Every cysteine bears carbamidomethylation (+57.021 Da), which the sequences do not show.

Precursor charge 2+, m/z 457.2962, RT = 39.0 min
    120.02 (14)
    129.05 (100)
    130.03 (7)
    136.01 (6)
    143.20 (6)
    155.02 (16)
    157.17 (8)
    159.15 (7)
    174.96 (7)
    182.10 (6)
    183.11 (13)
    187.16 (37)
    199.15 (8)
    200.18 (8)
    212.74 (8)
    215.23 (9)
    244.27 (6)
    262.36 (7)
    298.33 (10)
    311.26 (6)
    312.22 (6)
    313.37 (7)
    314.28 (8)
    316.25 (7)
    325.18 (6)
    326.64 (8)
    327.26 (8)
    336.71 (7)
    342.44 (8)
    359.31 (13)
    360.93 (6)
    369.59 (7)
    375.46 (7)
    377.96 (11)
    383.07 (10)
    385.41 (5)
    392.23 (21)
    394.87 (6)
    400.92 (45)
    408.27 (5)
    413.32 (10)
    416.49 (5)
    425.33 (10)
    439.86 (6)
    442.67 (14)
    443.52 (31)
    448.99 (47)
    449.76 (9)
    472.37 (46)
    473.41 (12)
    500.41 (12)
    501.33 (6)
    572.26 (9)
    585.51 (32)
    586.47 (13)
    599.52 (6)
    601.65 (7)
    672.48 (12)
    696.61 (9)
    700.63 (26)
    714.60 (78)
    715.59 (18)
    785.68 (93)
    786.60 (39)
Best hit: KAELLARL
How sure: near certain, 99%
PTMs: none
Chemical formula: C41H76N12O11
Bond coverage: 5 of 7
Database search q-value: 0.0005
Neutral mass: 912.578 Da
Interpreted peaks: y(3) = 359.31 | y(4) = 472.37 | y(5) = 585.51 | y(6) = 714.60 | y(7) = 785.68 | b(2) = 200.18 | y(6)-H2O = 696.61 | b(2)-H2O = 182.10 | b(2)-NH3 = 183.11 | b(3)-H2O = 311.26 | b(3)-NH3 = 312.22 | b(4)-NH3 = 425.33 | y(4) M+1 = 473.41 | y(5) M+1 = 586.47 | y(6) M+1 = 715.59 | y(7) M+1 = 786.60

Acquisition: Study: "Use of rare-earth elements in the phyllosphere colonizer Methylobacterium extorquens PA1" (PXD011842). Sample: Methylorubrum extorquens PA1. Cleaved with trypsin. Instrument and fragmentation method: Orbitrap Fusion, HCD. Expect fragment mass errors of up to 0.5 m/z.